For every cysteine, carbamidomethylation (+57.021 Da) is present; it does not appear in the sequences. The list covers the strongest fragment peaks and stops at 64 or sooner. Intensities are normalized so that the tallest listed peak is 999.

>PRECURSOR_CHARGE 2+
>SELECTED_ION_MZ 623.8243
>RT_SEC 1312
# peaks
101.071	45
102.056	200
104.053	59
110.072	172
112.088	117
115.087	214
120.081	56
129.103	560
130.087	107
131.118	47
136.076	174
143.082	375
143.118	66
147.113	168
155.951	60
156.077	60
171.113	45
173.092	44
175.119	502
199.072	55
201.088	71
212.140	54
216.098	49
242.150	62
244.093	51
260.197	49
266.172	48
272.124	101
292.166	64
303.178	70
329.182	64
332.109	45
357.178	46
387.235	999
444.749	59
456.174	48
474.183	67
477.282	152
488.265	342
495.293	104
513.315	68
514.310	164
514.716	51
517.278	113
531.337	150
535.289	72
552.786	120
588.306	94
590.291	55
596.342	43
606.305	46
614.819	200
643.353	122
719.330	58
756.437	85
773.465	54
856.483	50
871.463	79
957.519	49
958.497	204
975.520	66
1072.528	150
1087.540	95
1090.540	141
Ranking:
#1 AAESDLESLRR (confident, 99%)
Chemical formula: C50H87N17O20
Precursor mass error: +2.2 ppm
Backbone bonds with an ion: 7 of 10
Peak identities:
imm. E: 102.056
imm. R-NH3: 112.088
a2+: 115.087
b2+: 143.082
int. AE-CO: 173.092
y1+: 175.119
int. AE: 201.088
b3+: 272.124
int. ESD: 332.109
y6++: 387.235
y7++: 444.749
b5-H2O+: 456.174
b5+: 474.183
y8++: 488.265
y4-NH3+: 514.310
y4+: 531.337
y9++: 552.786
y10++: 588.306
precursor-H2O++: 614.819
y5-NH3+: 643.353
y6-NH3+: 756.437
y6+: 773.465
y7-NH3+: 871.463
y8-H2O+: 957.519
y8-NH3+: 958.497
y8+: 975.520
b10+: 1072.528
y9-NH3+: 1087.540

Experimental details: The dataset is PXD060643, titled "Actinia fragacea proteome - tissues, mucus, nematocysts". Sample origin: Actinia fragacea. The sample: extract: SDT buffer protein extract, trypsin digest. Peptides were generated by digestion with trypsin. The peptide ions were fragmented by HCD; the mass spectrometer was Q Exactive HF.